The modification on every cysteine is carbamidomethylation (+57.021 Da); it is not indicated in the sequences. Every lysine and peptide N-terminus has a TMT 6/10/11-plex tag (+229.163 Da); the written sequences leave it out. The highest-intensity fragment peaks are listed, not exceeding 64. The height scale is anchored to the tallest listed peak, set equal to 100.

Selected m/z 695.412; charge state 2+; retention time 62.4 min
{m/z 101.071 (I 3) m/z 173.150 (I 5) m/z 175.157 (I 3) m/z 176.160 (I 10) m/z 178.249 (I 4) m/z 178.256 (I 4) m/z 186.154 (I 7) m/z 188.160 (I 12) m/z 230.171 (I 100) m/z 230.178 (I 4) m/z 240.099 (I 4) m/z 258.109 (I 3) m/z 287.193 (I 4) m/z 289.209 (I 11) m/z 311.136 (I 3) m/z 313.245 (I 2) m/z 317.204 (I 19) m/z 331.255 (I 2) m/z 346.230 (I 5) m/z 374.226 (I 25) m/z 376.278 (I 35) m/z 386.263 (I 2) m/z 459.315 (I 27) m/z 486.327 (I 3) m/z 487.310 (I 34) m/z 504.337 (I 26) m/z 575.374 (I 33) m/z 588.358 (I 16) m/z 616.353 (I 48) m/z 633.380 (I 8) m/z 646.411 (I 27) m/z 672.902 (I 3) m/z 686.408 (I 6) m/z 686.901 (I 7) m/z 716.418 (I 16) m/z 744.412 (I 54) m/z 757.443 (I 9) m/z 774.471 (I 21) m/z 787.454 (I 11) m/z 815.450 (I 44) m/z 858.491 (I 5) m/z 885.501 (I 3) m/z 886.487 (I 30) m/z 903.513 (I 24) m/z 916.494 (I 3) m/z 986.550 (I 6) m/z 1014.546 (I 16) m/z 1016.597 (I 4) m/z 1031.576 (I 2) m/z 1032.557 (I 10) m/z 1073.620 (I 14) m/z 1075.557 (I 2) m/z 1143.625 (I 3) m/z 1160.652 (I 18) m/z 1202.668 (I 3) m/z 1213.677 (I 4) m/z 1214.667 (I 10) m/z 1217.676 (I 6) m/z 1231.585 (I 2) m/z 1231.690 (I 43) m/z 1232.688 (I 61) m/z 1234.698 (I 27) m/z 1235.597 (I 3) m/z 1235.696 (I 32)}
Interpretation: SGLEQAAQK
Confidence: secure
Not ruled out: -
Modifications: only the fixed ones | Theoretical neutral mass: 1388.8029 Da | Intensity explained: 69% | Cleavages seen: 8 of 8 | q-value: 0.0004 | Protein's organism: Desulfitobacterium hafniense
Marked peaks:
* 101.071 = imm(Q)
* 230.171 = intact tag
* 240.099 = int(EQ-H2O)
* 258.109 = int(EQ)
* 289.209 = a1
* 317.204 = b1
* 346.230 = a2
* 374.226 = b2
* 376.278 = y1
* 459.315 = a3
* 486.327 = y2-H2O
* 487.310 = b3
* 504.337 = y2
* 575.374 = y3
* 588.358 = a4
* 616.353 = b4
* 646.411 = y4
* 686.408 = p-H2O 2+
* 686.901 = p-NH3 2+
* 716.418 = a5
* 744.412 = b5
* 757.443 = y5-NH3
* 774.471 = y5
* 787.454 = a6
* 815.450 = b6
* 858.491 = a7
* 885.501 = y6-H2O
* 886.487 = b7
* 903.513 = y6
* 986.550 = a8
* 1014.546 = b8
* 1016.597 = y7
* 1073.620 = y8

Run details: Organism: Desulfitobacterium hafniense DCB-2. Experimental condition: strain: DCB-2; material: cells; extract: OFF-Gel peptide fraction; fraction: 06. Protease: trypsin. Acquired on Orbitrap Fusion Lumos with HCD.